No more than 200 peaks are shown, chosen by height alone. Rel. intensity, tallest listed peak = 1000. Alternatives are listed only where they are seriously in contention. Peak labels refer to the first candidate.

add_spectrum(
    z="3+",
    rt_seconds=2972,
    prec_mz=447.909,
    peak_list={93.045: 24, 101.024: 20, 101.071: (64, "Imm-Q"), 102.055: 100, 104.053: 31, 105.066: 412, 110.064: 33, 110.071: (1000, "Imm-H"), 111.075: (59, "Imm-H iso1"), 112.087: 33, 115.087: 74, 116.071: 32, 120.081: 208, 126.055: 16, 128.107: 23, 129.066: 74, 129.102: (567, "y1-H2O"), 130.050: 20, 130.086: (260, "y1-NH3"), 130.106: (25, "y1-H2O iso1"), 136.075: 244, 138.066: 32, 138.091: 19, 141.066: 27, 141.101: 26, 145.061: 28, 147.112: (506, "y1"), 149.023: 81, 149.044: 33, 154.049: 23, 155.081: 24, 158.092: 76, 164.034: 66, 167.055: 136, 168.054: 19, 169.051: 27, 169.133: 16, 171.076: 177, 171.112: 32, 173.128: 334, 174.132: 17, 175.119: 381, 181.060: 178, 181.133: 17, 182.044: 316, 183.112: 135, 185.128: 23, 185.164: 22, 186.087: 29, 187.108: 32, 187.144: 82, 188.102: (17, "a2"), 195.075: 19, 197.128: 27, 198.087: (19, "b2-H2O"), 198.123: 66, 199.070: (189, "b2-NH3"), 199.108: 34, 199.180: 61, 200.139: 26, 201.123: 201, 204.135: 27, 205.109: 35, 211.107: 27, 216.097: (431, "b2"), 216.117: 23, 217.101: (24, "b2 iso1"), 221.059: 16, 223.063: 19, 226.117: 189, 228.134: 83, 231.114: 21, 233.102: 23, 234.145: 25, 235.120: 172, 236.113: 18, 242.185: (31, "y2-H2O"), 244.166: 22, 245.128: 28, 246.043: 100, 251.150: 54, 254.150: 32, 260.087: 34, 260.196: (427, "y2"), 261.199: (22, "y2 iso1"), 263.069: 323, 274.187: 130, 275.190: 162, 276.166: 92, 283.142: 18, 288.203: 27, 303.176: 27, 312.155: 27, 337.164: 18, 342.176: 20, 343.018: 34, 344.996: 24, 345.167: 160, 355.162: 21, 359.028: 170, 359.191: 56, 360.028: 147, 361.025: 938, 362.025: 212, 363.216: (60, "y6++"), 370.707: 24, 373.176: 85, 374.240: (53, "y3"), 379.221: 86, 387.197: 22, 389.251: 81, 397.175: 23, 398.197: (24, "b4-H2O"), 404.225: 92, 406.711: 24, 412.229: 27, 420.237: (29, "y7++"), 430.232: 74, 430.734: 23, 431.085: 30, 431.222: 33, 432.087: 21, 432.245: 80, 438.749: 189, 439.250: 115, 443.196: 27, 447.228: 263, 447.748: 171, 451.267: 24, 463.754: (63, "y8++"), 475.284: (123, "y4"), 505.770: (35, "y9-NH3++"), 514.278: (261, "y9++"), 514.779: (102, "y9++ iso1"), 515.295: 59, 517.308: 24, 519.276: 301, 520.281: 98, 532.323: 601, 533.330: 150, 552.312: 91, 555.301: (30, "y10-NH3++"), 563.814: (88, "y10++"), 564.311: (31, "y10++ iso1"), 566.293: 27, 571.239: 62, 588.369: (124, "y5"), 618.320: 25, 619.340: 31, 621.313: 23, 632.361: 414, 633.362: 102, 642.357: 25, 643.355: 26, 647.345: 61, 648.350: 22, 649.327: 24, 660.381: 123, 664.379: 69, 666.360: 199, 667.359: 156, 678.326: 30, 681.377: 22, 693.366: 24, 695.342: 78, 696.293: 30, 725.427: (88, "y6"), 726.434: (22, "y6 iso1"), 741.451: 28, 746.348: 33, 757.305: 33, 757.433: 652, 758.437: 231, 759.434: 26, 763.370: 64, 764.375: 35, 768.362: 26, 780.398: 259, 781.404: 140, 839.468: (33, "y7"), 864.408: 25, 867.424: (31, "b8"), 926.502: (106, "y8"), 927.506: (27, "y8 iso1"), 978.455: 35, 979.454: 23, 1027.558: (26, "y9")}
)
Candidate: SQVTSNHLTNLK 99%
Mods: none; Chemical formula: C56H96N18O20; Explained intensity: 27%; Cleavages seen: 10 of 11; Species: Saccharomyces cerevisiae; Residues the ladder does not order: S1-Q2
Probable co-eluting peptide: INNYITR (2+), giving y1 175.119, b2 228.134, y2 276.166, b3 342.176, y3 389.251, y4 552.312, b5 618.320, y6 780.398

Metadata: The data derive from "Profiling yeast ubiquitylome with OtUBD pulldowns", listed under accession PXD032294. organism=Saccharomyces cerevisiae. Sample conditions: material: whole cell lysate, affinity pulldown eluate; medium: YPD; time: mid-exponential phase. The protease here was trypsin. Recorded on Q Exactive.